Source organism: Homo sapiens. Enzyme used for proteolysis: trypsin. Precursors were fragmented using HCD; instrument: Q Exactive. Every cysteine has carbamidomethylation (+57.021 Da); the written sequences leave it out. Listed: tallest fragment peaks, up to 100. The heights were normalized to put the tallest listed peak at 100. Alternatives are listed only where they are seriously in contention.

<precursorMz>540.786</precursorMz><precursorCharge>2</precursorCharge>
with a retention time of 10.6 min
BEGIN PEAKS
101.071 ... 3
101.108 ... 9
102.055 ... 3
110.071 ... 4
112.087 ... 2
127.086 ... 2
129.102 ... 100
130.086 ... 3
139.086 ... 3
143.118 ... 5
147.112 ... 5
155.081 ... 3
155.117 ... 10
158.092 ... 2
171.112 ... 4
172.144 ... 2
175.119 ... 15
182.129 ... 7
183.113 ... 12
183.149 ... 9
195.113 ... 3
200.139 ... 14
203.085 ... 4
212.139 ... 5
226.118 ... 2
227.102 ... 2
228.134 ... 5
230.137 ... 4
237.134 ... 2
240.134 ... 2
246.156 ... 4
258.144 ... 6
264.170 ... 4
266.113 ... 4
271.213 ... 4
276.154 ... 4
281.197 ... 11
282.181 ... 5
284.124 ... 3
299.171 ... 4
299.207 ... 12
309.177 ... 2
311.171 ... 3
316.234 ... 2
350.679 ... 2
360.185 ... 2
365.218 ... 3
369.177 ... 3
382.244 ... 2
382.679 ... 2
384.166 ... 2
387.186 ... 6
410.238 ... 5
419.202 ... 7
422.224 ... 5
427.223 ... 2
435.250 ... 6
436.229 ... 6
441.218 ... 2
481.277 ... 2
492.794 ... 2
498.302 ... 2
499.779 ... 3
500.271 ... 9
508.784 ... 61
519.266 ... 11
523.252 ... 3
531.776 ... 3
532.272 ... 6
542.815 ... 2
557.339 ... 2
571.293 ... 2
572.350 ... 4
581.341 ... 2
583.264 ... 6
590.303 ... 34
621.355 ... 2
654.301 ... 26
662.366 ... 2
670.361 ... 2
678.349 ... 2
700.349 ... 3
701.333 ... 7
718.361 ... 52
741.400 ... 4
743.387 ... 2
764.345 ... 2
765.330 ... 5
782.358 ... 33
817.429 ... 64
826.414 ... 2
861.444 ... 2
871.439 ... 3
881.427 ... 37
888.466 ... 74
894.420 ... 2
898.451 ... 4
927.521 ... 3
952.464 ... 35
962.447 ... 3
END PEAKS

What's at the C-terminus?
Arginine, i.e. R.

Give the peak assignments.
175.119 y1 +R, 246.156 y2 +A, 436.229 y3 +W(+3.99), 583.264 y4 +M(+15.99), 654.301 y5 +A, 782.358 y6 +Q, 881.427 y7 +V, 441.218 y7++, 952.464 y8 +A, 200.139 b2 +KA, 299.207 b3 +V, 498.302 b5 +QA, 158.092 y1-NH3, 419.202 y3-NH3, 519.266 y4-CH4SO, 590.303 y5-CH4SO, 718.361 y6-CH4SO, 765.330 y6-NH3, 817.429 y7-CH4SO, 888.466 y8-CH4SO, 182.129 b2-H2O, 183.113 b2-NH3, 281.197 b3-H2O, 282.181 b3-NH3, 410.238 b4-NH3, 481.277 b5-NH3, 581.341 b6-CH4SO, 101.108 a1, 172.144 a2, 271.213 a3, 508.784 p-CH4SO++, 531.776 p-H2O++, 532.272 p-NH3++, 299.171 internal AVQ, 101.071 immonium Q, 112.087 immonium R-NH3

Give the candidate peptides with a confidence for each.
KAVQAM(+15.99)W(+3.99)AR
How sure: 0.90

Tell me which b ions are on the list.
b2, b3 and b5.

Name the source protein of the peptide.
Cytoglobin (CYGB, Q8WWM9), residues 25 to 33.

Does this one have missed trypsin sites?
Uncut after K1; total 1.

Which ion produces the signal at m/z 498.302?
That peak, m/z 498.302, is b5: the first 5 residues (KAVQA), charge 1+.